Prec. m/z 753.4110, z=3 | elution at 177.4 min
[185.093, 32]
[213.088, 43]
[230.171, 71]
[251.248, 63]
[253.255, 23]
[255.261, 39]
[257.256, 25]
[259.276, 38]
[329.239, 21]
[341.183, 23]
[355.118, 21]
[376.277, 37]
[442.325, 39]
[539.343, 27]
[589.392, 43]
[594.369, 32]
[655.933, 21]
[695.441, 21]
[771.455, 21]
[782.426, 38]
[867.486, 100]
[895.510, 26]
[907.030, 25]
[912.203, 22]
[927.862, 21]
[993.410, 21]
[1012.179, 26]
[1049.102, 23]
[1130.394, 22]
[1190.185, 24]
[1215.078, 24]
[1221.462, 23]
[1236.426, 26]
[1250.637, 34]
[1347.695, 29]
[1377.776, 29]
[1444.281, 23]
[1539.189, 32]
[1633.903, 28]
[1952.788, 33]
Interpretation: (+229.16)-VLFYDPDGNILDQYK(+229.16) (0.99)
Modified residues: a TMT 6/10/11-plex tag on the N-terminus and a TMT 6/10/11-plex tag on K15 | Formula: C100[13C]8H162N20[15N]2O30 | Precursor error: +3.3 ppm | Bond coverage: 9 of 14 | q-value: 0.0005 | Neutral mass: 2257.211 Da
Assignments:
- 230.17: whole tag
- 329.24: b(1)
- 376.28: y(1)
- 442.33: b(2)
- 539.34: y(2)
- 589.39: b(3)
- 782.43: y(4)
- 867.49: b(5)
- 895.51: y(5)
- 1250.64: b(9)

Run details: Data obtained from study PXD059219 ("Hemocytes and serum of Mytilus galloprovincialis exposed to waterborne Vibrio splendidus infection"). Sample species: Mytilus galloprovincialis. Experimental condition: run type: fraction series; material: hemocytes; tmt mix: 5 control and 5 Vibrio splendidus infected pools; fraction: high pH fraction 6. Digestion: trypsin. Measurements were performed with LTQ Orbitrap Elite as the instrument.